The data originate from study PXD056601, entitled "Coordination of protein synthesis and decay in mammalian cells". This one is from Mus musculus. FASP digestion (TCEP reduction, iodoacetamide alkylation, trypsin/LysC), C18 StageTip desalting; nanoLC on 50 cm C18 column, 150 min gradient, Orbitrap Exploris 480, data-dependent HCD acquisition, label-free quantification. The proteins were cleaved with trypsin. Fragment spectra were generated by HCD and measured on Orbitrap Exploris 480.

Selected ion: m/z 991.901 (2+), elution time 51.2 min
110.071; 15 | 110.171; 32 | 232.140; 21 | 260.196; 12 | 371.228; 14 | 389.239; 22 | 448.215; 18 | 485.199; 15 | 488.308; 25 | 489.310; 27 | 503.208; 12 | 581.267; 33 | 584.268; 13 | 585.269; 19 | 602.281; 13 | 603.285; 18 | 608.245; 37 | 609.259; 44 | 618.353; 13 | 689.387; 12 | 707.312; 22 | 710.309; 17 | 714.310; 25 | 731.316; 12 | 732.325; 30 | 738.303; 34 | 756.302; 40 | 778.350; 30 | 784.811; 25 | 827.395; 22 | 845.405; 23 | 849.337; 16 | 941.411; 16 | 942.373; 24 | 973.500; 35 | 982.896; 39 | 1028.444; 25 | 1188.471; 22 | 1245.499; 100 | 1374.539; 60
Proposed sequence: VGEEGHEGC(+57.02)SYAVC(+57.02)SEGR, probability 99%
Modifications: carbamidomethylation on C9 and carbamidomethylation on C14
Chemical formula: C78H119N25O32S2
Cleavages seen: 14 of 17
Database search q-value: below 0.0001
Source protein: Tensin-2 (Tns2, Q8CGB6)
Residues the ladder does not order: G2-E3, S15-E16, G17-R18
Peak labels:
imm(H) 110.071
y2 232.140
y4 448.215
a6 581.267
y5 608.245
b6 609.259
y6 707.312
a7 710.309
b7 738.303
y13^2+ 756.302
y7 778.350
y14^2+ 784.811
y15^2+ 849.337
y8 941.411
y17^2+ 942.373
precursor-H2O^2+ 982.896
y9 1028.444
y10 1188.471
y11 1245.499
y12 1374.539